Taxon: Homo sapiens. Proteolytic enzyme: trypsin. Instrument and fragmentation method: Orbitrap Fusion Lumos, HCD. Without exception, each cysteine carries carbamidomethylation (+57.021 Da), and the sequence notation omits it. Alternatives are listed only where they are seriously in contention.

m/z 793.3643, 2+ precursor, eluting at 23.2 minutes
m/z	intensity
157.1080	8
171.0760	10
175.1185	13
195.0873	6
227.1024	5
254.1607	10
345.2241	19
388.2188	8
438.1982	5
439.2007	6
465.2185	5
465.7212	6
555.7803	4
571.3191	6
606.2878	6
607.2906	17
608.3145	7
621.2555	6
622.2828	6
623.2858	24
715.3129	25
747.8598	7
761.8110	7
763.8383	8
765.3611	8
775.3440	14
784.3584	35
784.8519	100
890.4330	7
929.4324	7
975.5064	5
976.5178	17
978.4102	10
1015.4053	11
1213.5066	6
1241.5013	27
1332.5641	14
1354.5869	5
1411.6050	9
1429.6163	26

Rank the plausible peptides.
RPPQECCSPELGR 99%

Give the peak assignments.
784.8519: prec-NH3++; 784.3584: prec-H2O++; 1241.5013: b10; 1429.6163: y12; 715.3129: y12++; 345.2241: y3; 1332.5641: y11; 175.1185: y1; 1015.4053: b8; 254.1607: b2; 978.4102: y8; 1411.6050: b12; 157.1080: y1-H2O; 608.3145: b5; 1213.5066: a10; 621.2555: b10++; 571.3191: y5; 1354.5869: b11; 227.1024: int. PE

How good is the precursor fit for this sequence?
That is an error of +0.2 ppm, since the calculated m/z is 793.3641.